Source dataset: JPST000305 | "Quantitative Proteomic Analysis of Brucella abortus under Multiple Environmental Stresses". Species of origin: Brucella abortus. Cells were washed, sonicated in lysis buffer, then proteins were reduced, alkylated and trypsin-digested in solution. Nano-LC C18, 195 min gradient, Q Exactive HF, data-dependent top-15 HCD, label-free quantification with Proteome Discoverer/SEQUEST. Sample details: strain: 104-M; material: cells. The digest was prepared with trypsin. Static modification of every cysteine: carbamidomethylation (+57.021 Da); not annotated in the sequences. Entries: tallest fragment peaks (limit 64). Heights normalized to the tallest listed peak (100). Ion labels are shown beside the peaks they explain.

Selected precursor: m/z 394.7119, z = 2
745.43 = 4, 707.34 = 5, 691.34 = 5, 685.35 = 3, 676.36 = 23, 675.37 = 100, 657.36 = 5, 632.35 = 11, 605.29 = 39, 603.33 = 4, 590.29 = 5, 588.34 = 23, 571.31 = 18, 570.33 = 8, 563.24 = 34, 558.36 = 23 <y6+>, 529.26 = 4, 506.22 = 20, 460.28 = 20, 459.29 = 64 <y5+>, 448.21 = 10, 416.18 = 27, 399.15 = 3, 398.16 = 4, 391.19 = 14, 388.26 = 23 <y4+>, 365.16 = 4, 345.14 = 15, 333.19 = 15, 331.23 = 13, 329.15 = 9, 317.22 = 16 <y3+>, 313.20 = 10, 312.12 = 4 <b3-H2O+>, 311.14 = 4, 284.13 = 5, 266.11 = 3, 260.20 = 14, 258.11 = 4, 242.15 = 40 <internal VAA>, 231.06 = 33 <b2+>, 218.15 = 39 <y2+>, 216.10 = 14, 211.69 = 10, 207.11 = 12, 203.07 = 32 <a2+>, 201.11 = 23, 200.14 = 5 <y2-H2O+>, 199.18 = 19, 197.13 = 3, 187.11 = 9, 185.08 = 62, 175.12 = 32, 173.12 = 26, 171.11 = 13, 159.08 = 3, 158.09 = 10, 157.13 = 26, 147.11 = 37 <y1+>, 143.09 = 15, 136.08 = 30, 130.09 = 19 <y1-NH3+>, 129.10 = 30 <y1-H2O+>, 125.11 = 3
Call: DDVAAVAK
Match confidence: 0.99
Modifications: none
Formula: C33H57N9O13
Mass error: +2.1 ppm
Share of listed intensity explained: 31%
Cleavages seen: 6 of 7
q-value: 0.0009
Protein: Citrate lyase beta chain (BruAb2_0351, Q579A2)
Protein positions: 81-88
Protein's organism: Brucella abortus
Observed mass: 787.409 Da
Order not fixed by the main ion series: none